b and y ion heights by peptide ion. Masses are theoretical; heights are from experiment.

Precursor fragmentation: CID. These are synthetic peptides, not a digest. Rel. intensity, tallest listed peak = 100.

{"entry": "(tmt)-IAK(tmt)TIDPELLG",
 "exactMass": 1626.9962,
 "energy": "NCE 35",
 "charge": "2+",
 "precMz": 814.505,
 "ions": [[343.254, 6, "b1+"], [414.291, 2, "b2+"], [493.344, 13, "b5++"], [528.303, 21, "y5+"], [550.858, 100, "b6++"], [599.384, 2, "b7++"], [643.330, 4, "y6+"], [663.905, 38, "b8++"], [720.447, 66, "b9++"], [771.549, 4, "b3+"], [776.989, 49, "b10++"], [872.597, 4, "b4+"], [985.681, 9, "b5+"], [1100.708, 70, "b6+"], [1285.756, 4, "y10+"]]}

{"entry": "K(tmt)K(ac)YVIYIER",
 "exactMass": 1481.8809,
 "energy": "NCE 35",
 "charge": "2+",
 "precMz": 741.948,
 "ions": [[304.162, 10, "y2+"], [347.200, 11, "y5++"], [395.755, 15, "b4++"], [417.246, 11, "y3+"], [452.297, 23, "b5++"], [478.266, 5, "y7++"], [528.371, 34, "b2+"], [533.829, 28, "b6++"], [563.319, 30, "y8++"], [580.309, 31, "y4+"], [590.371, 14, "b7++"], [654.892, 11, "b8++"], [691.434, 51, "b3+"], [693.393, 35, "y5+"], [790.502, 73, "b4+"], [792.461, 17, "y6+"], [903.586, 93, "b5+"], [955.525, 45, "y7+"], [1066.650, 47, "b6+"], [1125.630, 9, "y8+"], [1179.734, 37, "b7+"], [1308.776, 100, "b8+"]]}

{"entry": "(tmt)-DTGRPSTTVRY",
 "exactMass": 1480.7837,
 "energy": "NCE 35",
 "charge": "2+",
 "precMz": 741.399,
 "ions": [[345.197, 12, "b1+"], [363.693, 2, "y6++"], [437.251, 2, "y3+"], [446.245, 1, "b2+"], [503.266, 1, "b3+"], [518.780, 2, "y9++"], [523.277, 1, "b8++"], [538.298, 2, "y4+"], [569.304, 100, "y10++"], [572.812, 3, "b9++"], [639.346, 4, "y5+"], [650.862, 81, "b10++"], [659.367, 69, "b4+"], [726.378, 2, "y6+"], [823.431, 23, "y7+"], [1045.548, 1, "b8+"], [1137.601, 6, "y10+"], [1144.616, 3, "b9+"]]}